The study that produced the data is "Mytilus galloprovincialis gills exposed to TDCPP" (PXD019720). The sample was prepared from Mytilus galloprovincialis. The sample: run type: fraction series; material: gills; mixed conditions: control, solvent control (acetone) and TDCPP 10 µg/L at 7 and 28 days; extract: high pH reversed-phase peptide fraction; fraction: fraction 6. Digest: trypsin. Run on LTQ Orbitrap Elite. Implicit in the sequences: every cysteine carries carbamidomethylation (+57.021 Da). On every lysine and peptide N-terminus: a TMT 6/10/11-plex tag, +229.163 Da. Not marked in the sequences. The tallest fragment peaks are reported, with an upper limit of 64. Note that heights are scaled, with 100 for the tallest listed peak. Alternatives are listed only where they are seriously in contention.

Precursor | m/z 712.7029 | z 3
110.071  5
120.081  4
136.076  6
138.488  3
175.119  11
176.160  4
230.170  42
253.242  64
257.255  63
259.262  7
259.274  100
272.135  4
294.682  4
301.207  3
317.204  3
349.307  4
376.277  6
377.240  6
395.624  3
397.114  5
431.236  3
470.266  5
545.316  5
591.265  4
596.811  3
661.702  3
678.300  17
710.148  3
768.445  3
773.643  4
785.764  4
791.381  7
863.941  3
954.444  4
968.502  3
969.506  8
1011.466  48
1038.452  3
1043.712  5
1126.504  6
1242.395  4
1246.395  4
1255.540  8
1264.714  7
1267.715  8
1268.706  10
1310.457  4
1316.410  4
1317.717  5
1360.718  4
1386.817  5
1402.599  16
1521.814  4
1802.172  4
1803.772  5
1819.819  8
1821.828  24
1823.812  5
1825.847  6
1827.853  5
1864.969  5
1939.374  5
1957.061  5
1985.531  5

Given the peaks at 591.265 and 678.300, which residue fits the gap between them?
The gap is 87.035, which matches serine (S), residue mass 87.032.

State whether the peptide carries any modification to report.
No reportable modification.

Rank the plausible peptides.
FKFEDGYISCAANR - confident

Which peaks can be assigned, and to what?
{"immonium F": 120.081, "immonium Y": 136.076, "y1": 175.119, "tag ion": 230.170, "y2-NH3": 272.135, "b1": 377.240, "y4": 431.236, "y5": 591.265, "y6": 678.300, "y7": 791.381, "y8": 954.444, "y9": 1011.466, "y10": 1126.504, "y11": 1255.540, "y12": 1402.599}

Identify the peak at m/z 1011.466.
At m/z 1011.466 the ion is y9, which denotes the last 9 residues (GYISCAANR), charge 1+.

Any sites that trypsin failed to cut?
Yes, 1: after K2.